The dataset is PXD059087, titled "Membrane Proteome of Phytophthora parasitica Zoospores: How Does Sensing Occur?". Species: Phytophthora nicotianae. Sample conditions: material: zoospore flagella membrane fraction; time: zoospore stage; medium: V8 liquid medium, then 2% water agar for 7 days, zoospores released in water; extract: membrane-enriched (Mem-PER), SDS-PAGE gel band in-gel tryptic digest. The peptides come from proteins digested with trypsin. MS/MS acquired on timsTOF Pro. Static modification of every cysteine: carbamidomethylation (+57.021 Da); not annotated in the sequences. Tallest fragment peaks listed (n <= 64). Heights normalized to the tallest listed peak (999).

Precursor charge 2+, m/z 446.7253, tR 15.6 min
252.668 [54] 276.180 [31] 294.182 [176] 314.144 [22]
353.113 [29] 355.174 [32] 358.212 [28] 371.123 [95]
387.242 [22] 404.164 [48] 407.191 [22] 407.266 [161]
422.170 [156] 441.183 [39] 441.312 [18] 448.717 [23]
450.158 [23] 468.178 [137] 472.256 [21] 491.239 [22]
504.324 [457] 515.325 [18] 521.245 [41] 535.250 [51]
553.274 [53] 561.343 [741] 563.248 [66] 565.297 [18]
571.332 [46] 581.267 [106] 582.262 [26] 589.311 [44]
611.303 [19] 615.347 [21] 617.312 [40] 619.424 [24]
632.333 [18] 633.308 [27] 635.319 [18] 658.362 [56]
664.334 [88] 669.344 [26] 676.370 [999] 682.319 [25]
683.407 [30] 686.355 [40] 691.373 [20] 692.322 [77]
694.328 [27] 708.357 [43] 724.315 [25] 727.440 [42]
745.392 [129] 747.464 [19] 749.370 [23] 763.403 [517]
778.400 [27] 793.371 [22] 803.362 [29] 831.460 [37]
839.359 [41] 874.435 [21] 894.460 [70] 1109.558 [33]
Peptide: ESDGPLFK, probability 99%
Modifications: none | Formula: C40H61N9O14 | Theoretical neutral mass: 891.4338 Da | Precursor mass error: +2.5 ppm | Intensity explained: 67% | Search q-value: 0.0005 | Protein match: Uncharacterized protein (L914_06751, W2J7H9) | Taxon: Phytophthora nicotianae | Stretches of unproven order: F7-K8
Fragment assignments: 252.668 y4++, 294.182 y2, 358.212 int(PLF), 371.123 b4-H2O, 407.266 y3, 468.178 b5-H2O, 504.324 y4, 561.343 y5, 581.267 b6-H2O, 658.362 y6-H2O, 676.370 y6, 745.392 y7-H2O, 763.403 y7